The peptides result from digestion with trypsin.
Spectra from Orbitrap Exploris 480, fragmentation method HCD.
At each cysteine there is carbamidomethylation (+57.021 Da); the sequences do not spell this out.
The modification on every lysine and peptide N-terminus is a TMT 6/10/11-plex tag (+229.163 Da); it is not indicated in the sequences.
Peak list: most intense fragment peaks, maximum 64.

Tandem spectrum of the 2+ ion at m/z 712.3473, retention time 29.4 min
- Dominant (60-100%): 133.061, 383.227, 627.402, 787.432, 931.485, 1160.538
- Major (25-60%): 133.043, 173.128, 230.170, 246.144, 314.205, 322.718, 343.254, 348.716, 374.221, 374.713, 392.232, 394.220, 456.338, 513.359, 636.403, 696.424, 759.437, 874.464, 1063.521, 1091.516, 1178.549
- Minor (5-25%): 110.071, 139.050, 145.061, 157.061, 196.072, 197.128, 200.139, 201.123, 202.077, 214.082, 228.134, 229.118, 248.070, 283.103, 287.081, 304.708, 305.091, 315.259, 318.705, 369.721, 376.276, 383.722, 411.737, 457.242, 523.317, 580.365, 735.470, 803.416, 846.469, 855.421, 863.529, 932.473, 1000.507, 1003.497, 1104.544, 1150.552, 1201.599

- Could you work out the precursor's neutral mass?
  It comes to 1422.680 Da, via (m/z − 1.00728) × 2.

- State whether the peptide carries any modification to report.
  The answer is no.

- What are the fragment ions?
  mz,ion
133.061,y1
246.144,y2
343.254,b1
456.338,b2
513.359,b3
627.402,b4
787.432,b5
874.464,b6
931.485,b7
1091.516,b8
1178.549,b9
228.134,y2-H2O
229.118,y2-NH3
1160.538,b9-H2O
315.259,a1
759.437,a5
846.469,a6
1063.521,a8
1150.552,a9
287.081,int. CSG-H2O
305.091,int. CSG
133.043,imm C(cam)
230.170,intact tag

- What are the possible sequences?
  {"LLGNCSGCSLN": 0.99}